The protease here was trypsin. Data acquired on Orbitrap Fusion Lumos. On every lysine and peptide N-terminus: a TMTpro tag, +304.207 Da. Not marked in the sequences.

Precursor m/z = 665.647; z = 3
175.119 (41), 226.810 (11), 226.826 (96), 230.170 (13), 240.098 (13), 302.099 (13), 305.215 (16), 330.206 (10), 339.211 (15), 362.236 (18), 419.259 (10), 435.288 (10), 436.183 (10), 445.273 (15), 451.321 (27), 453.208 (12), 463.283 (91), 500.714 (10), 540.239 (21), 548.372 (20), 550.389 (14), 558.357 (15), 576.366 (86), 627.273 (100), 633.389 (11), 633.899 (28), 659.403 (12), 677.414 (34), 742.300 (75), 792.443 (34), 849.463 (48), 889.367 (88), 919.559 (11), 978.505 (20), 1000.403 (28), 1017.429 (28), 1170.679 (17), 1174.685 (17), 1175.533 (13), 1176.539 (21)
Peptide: GTLTN(deam)GEQFDSSYDR [99%]
Molecular formula: C78[13C]7H128N20[15N]2O33; Monoisotopic mass: 1993.9190 Da; Explained intensity: 71%; Backbone bonds with an ion: 13 of 14; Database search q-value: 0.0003; From protein: Peptidyl-prolyl cis-trans isomerase (fkpA, Q6MK44); Residues: 147-161; Measured neutral mass: 1993.919 Da; Residues the ladder does not order: Y13-D14
Interpreted peaks:
mz,ion
175.119,y1
302.099,int N(deam)GE
305.215,cleaved tag
362.236,b1
435.288,a2
436.183,y3-NH3
445.273,b2-H2O
453.208,y3
463.283,b2
540.239,y4
548.372,a3
558.357,b3-H2O
576.366,b3
627.273,y5
659.403,b4-H2O
677.414,b4
742.300,y6
792.443,b5
849.463,b6
889.367,y7
978.505,b7
1000.403,y8-NH3
1017.429,y8